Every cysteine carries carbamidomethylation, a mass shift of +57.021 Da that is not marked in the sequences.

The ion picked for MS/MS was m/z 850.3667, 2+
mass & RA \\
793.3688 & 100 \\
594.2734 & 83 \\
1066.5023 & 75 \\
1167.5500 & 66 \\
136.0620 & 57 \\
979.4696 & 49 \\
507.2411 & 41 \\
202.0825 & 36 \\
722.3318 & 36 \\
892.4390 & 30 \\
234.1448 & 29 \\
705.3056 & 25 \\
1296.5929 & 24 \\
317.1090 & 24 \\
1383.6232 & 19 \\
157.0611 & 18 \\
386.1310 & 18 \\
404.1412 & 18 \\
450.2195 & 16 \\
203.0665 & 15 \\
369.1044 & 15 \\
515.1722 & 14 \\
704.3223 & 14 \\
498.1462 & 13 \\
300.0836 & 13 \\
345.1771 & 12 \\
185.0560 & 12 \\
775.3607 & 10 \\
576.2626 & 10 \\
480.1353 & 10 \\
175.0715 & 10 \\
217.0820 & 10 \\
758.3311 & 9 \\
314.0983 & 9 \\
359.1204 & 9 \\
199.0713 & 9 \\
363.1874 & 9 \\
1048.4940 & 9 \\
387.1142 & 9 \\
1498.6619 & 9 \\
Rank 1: SNDSETSSVAQSGSESK [65%]; SNN[+0.9840]SETSSVAQSGSESK [20%]; SN[+0.9840]NSETSSVAQSGSESK [5%]
Fragment matches under the best match: SS-H2O internal = 157.0611; SS internal = 175.0715; b2-NH3 = 185.0560; SE-H2O internal = 199.0713; b2 = 202.0825; DS internal = 203.0665; SE internal = 217.0820; y2 = 234.1448; b3-NH3 = 300.0836; b3 = 317.1090; y3-H2O = 345.1771; y3 = 363.1874; b4-H2O = 386.1310; b4-NH3 = 387.1142; b4 = 404.1412; y4 = 450.2195; y5 = 507.2411; b5-H2O = 515.1722; y6-H2O = 576.2626; y6 = 594.2734; y7-H2O = 704.3223; y7-NH3 = 705.3056; y7 = 722.3318; y8-H2O = 775.3607; y8 = 793.3688; y9 = 892.4390; y10 = 979.4696; y11-H2O = 1048.4940; y11 = 1066.5023; y12 = 1167.5500; y13 = 1296.5929; y14 = 1383.6232; y15 = 1498.6619

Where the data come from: Source organism: Homo sapiens. Sample details: clinical group: histologically normal; time: adult; material: CD4+ T cells; extract: basic reversed-phase peptide fractionation; method: basic reversed-phase fractionation, LTQ Orbitrap Elite; fraction: 13. Digestion: trypsin. Fragmentation used: HCD.